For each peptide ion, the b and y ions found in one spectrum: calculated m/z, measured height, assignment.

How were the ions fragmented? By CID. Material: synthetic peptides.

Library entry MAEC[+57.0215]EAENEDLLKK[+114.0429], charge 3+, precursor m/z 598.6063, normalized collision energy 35
203.085 12 b(2)
251.671 1 y(3) 2+
261.156 32 y(1)
308.213 6 y(4) 2+
332.127 21 b(3)
365.727 11 y(5) 2+
389.251 50 y(2)
430.248 4 y(6) 2+
487.269 32 y(7) 2+
492.158 20 b(4)
502.335 100 y(3)
551.791 12 y(8) 2+
587.309 40 y(9) 2+
615.419 42 y(4)
621.201 32 b(5)
651.830 10 y(10) 2+
692.238 36 b(6)
730.446 91 y(5)
731.846 65 y(11) 2+
767.332 17 b(13) 2+
796.367 89 y(12) 2+
821.280 37 b(7)
831.886 69 y(13) 2+
859.488 14 y(6)
935.323 15 b(8)
973.531 6 y(7)
1064.366 4 b(9)
1102.574 2 y(8)
1179.393 34 b(10)
1292.477 7 b(11)
1405.561 7 b(12)

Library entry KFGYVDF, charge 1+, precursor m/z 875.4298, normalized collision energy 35
276.171 3 b(2)
281.113 2 y(2)
333.192 3 b(3)
380.182 3 y(3)
496.255 20 b(4)
543.245 1 y(4)
595.324 57 b(5)
600.266 3 y(5)
710.351 100 b(6)
747.335 20 y(6)

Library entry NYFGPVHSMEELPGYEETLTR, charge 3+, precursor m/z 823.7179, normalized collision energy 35
276.167 3 y(2)
278.114 2 b(2)
389.251 2 y(3)
425.182 3 b(3)
482.203 1 b(4)
490.298 3 y(4)
533.264 94 y(9) 2+
581.753 1 b(10) 2+
589.806 5 y(10) 2+
619.341 6 y(5)
646.274 30 b(11) 2+
654.328 1 y(11) 2+
678.325 1 b(6)
702.816 89 b(12) 2+
718.849 2 y(12) 2+
748.384 13 y(6)
751.343 10 b(13) 2+
779.853 6 b(14) 2+
784.369 2 y(13) 2+
815.383 5 b(7)
861.385 10 b(15) 2+
896.415 2 y(15) 2+
911.447 7 y(7)
925.906 6 b(16) 2+
968.468 13 y(8)
990.428 4 b(17) 2+
994.475 3 y(17) 2+
1022.986 14 y(18) 2+
1033.456 3 b(9)
1040.952 5 b(18) 2+
1065.521 100 y(9)
1096.520 31 y(19) 2+
1097.494 14 b(19) 2+
1148.017 2 b(20) 2+
1162.499 2 b(10)
1178.605 3 y(10)
1291.541 5 b(11)
1404.625 25 b(12)

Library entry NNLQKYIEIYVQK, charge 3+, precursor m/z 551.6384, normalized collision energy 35
229.093 7 b(2)
269.155 3 y(4) 2+
275.171 8 y(2)
299.669 2 b(5) 2+
325.697 15 y(5) 2+
342.177 2 b(3)
374.240 28 y(3)
381.201 21 b(6) 2+
390.219 7 y(6) 2+
437.743 51 b(7) 2+
446.761 23 y(7) 2+
470.236 9 b(4)
502.264 51 b(8) 2+
528.292 22 y(8) 2+
537.303 76 y(4)
558.806 7 b(9) 2+
598.331 12 b(5)
640.338 28 b(10) 2+
650.387 85 y(5)
656.369 2 y(10) 2+
689.872 22 b(11) 2+
712.911 6 y(11) 2+
753.901 24 b(12) 2+
761.394 37 b(6)
769.932 13 y(12) 2+
779.430 100 y(6)
874.478 16 b(7)
892.514 37 y(7)
1003.521 12 b(8)
1055.577 2 y(8)
1116.605 3 b(9)

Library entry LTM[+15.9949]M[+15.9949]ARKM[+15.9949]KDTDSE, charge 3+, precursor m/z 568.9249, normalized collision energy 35
215.139 10 b(2)
235.092 10 y(2)
598.782 10 y(10) 2+
627.804 14 b(10) 2+
672.300 19 y(11) 2+
736.348 48 b(6)
745.818 100 y(12) 2+
779.357 38 b(13) 2+
796.342 43 y(13) 2+

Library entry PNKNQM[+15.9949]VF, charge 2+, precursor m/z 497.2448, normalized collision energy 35
166.086 11 y(1)
212.103 8 b(2)
227.624 1 b(4) 2+
265.155 8 y(2)
340.198 6 b(3)
365.171 7 b(6) 2+
391.697 4 y(6) 2+
412.190 7 y(3)
414.705 100 b(7) 2+
448.718 2 y(7) 2+
454.241 7 b(4)
540.249 2 y(4)
582.299 6 b(5)
654.292 4 y(5)
729.335 11 b(6)
782.387 12 y(6)
828.403 10 b(7)
896.429 8 y(7)

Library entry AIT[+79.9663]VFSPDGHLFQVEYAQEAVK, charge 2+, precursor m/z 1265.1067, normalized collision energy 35
446.261 9 y(4)
465.211 2 b(4)
574.320 16 y(5)
609.781 2 b(11) 2+
612.279 2 b(5)
645.357 27 y(6)
656.333 2 y(11) 2+
683.316 2 b(12) 2+
699.311 4 b(6)
747.345 1 b(13) 2+
781.404 3 y(13) 2+
796.364 5 b(7)
808.420 35 y(7)
809.915 19 y(14) 2+
861.400 2 b(15) 2+
867.428 4 y(15) 2+
911.391 6 b(8)
915.955 36 y(16) 2+
937.463 45 y(8)
942.932 5 b(16) 2+
959.471 100 y(17) 2+
968.412 2 b(9)
1033.005 40 y(18) 2+
1036.531 34 y(9)
1042.480 6 b(18) 2+
1082.539 36 y(19) 2+
1105.471 7 b(10)
1107.001 8 b(19) 2+
1164.589 38 y(10)
1173.046 11 y(20) 2+
1192.054 7 b(21) 2+
1218.555 34 b(11)
1229.588 5 y(21) 2+
1311.658 59 y(11)
1365.624 9 b(12)
1424.742 41 y(12)
1493.682 6 b(13)
1561.801 10 y(13)
1592.751 13 b(14)
1618.822 54 y(14)
1721.793 10 b(15)
1733.849 6 y(15)
1830.902 63 y(16)
1884.857 6 b(16)
1917.934 24 y(17)
1955.894 7 b(17)

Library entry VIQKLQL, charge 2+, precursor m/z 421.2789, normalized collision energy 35
132.102 21 y(1)
260.160 20 y(2)
291.702 5 b(5) 2+
341.218 42 b(3)
355.732 70 b(6) 2+
373.245 31 y(3)
469.313 41 b(4)
501.340 29 y(4)
582.397 46 b(5)
710.456 100 b(6)